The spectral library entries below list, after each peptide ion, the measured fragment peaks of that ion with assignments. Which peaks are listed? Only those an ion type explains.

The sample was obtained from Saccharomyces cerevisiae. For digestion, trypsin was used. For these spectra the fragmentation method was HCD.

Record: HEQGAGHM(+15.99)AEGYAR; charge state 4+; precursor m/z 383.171
102.056 32 imm. E
110.072 100 imm. H
136.076 88 imm. Y
158.094 15 y1-NH3
175.120 29 y1
195.088 29 internal GH
229.129 14 y2-NH3
246.157 76 y2
267.111 32 b2
342.124 10 internal GHM(+15.99)
350.647 22 b7-NH3^2
359.160 38 b7^2
377.160 13 b3-H2O
409.222 26 y3
424.164 20 b8-NH3^2
432.679 35 b8^2
435.164 17 b4-NH3
452.192 25 b4
466.243 69 y4
468.197 17 b9^2
552.717 13 b11-NH3^2
580.255 12 b6
666.328 12 y6
749.364 20 y7-CH4SO
How sure: confident

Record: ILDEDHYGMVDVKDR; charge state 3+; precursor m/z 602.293
102.055 16 imm. E
110.072 100 imm. H
136.077 28 imm. Y
175.120 91 y1
199.182 72 a2
227.177 20 b2
259.159 24 y4^2
290.149 14 y2
418.242 21 y3
497.163 29 internal DEDH
517.313 39 y4
632.341 28 y5
723.333 25 b6
731.405 20 y6
780.845 21 y13-H2O^2
789.851 71 y13^2
846.391 72 y14^2
862.441 17 y7
919.477 81 y8
1082.536 60 y9
How sure: confident

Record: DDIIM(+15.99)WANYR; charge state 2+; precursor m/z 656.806
136.076 15 imm. Y
159.093 8 imm. W
175.120 17 y1
199.181 10 internal II-CO
203.068 9 a2
227.177 3 internal II
231.062 27 b2
261.128 10 internal IM(+15.99)
316.151 13 a3
321.159 5 y2-NH3
338.186 11 y2
344.146 53 b3
374.210 4 internal IIM(+15.99)
396.695 9 y6-CH4SO^2
428.696 4 y6^2
435.201 5 y3-NH3
452.228 19 y3
457.232 9 b4
523.264 39 y4
604.263 4 b5
624.808 7 parent-CH4SO^2
692.318 7 y5-NH3
709.344 100 y5
792.382 85 y6-CH4SO
856.380 64 y6
905.466 49 y7-CH4SO
969.466 26 y7
1018.555 3 y8-CH4SO
How sure: confident

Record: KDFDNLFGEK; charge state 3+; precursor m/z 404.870
102.055 9 imm. E
120.081 100 imm. F
129.103 57 y1-H2O
130.087 27 y1-NH3
147.114 46 y1
258.147 10 y2-H2O
333.178 42 y3
391.198 17 b3
480.252 42 y4
506.227 14 b4
603.249 14 b5-NH3
620.275 18 b5
How sure: confident

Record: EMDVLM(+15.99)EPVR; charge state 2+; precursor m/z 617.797
102.055 12 a1
104.053 5 imm. M
112.087 6 imm. R-NH3
158.093 6 y1-NH3
175.119 54 y1
197.128 6 internal PV
233.096 43 a2
243.080 32 b2-H2O
247.075 6 internal MD
261.092 9 b2
261.128 5 internal LM(+15.99)
348.708 6 y6-CH4SO^2
354.216 12 y3-NH3
358.108 45 b3-H2O
371.241 44 y3
376.121 14 b3
380.705 7 y6^2
457.177 17 b4-H2O
482.273 7 y4-H2O
500.285 36 y4
570.260 4 b5-H2O
583.321 41 y5-CH4SO
647.321 71 y5
696.406 67 y6-CH4SO
760.404 100 y6
795.471 16 y7-CH4SO
859.474 20 y7
910.501 54 y8-CH4SO
974.501 46 y8
How sure: confident